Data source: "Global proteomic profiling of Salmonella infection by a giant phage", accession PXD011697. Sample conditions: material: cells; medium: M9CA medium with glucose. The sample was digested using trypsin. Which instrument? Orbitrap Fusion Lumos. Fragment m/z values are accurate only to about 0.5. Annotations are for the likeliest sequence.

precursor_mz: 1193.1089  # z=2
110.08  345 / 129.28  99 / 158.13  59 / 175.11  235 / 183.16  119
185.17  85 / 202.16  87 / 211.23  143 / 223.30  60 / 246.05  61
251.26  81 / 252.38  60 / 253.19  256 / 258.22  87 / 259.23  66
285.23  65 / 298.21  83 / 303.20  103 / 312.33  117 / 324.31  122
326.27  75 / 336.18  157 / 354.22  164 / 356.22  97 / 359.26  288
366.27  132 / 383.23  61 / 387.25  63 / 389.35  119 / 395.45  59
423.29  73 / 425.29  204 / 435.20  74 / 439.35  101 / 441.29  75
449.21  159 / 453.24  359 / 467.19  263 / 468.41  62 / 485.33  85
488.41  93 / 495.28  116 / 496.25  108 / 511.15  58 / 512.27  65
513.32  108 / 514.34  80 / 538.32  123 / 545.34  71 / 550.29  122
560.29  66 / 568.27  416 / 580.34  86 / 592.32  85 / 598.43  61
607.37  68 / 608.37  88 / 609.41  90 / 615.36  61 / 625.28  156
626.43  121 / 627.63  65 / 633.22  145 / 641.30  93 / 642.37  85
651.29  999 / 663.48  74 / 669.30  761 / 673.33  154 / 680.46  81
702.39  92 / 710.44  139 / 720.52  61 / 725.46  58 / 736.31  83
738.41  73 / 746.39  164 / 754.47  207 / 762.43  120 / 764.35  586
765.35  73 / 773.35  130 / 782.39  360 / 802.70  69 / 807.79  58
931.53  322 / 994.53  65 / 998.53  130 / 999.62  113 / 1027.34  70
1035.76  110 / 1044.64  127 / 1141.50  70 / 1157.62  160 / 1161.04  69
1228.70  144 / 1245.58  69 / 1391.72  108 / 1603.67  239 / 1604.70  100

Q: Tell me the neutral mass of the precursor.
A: 2384.203 Da, i.e. (m/z − 1.00728) × 2.

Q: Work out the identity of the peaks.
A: 246.05: y2, 359.26: y3, 545.34: y5, 773.35: y7, 931.53: y9, 1044.64: y10, 1228.70: y12, 1391.72: y13, 1603.67: y15, 802.70: y15 2+, 1035.76: y19 2+, 453.24: b4, 568.27: b5, 669.30: b6, 782.39: b7, 994.53: b9, 158.13: y1-NH3, 185.17: b2-H2O, 298.21: b3-H2O, 435.20: b4-H2O, 550.29: b5-H2O, 651.29: b6-H2O, 764.35: b7-H2O, 425.29: a4, 175.11: y1 or a2, 641.30: a6 or y6-H2O, 1157.62: y11 or b10, 110.08: imm H, 1604.70: y15 isotope

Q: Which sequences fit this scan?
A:
#1 TTLHDTIPDYALIGTNNADIAR (confident)